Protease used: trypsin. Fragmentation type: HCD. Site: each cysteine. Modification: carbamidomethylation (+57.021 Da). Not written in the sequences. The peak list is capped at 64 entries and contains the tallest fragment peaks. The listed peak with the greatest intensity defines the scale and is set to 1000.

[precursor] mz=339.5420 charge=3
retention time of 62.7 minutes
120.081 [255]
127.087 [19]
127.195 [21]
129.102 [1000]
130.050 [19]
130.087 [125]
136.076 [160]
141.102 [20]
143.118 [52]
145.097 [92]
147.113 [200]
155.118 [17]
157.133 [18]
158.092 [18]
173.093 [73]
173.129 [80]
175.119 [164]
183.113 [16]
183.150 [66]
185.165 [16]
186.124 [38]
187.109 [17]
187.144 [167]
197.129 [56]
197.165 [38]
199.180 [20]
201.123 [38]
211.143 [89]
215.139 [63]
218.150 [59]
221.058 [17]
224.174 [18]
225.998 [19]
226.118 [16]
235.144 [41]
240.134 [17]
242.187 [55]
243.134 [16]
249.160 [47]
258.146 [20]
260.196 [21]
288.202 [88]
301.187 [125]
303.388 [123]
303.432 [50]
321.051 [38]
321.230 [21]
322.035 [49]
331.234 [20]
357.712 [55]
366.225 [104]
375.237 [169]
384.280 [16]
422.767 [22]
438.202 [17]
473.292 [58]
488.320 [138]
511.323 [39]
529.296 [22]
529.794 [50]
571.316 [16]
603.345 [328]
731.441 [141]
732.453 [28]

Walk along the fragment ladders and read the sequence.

Precursor (3+) at m/z 339.5420: neutral mass 1015.604 Da.

For the y series, read from the C-terminus and start from water plus a proton (19.018):
y1 175.119: +156.101 = R
y2 288.202: +113.083 = L/I
y3 375.237: +87.035 = S
y4 488.320: +113.083 = L/I
y5 603.345: +115.025 = D
y6 731.441: +128.096 = K
Difference between MH+ and the last y ion: 285.17 = a gap (residues unknown)

b ladder, read from the N-terminal end, beginning with a proton (1.007):
b2 173.093: +172.086 = possibly A + T
b 529.296: +356.203 = a gap (residues unknown)

b 173.093 plus y 731.441 differs from the neutral mass plus two protons by 113.08 = L/I

So far the sequence reads [gap 172.086]LKDLSLR, with masses in place of the unread parts. L stands for leucine or isoleucine, which have the same mass.

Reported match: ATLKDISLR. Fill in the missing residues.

172.086 Da is AT, whose residues add up to 172.085.
The peptide's calculated mass is 1015.603 Da.

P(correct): 95%
Fragment assignments: {"a_2": 145.097, "y_1-NH3": 158.092, "b_2": 173.093, "y_1": 175.119, "y_2": 288.202, "y_6-NH3++": 357.712, "y_6++": 366.225, "y_3": 375.237, "y_7++": 422.767, "y_8++": 473.292, "y_4": 488.320, "b_5": 529.296, "y_5": 603.345, "y_6": 731.441}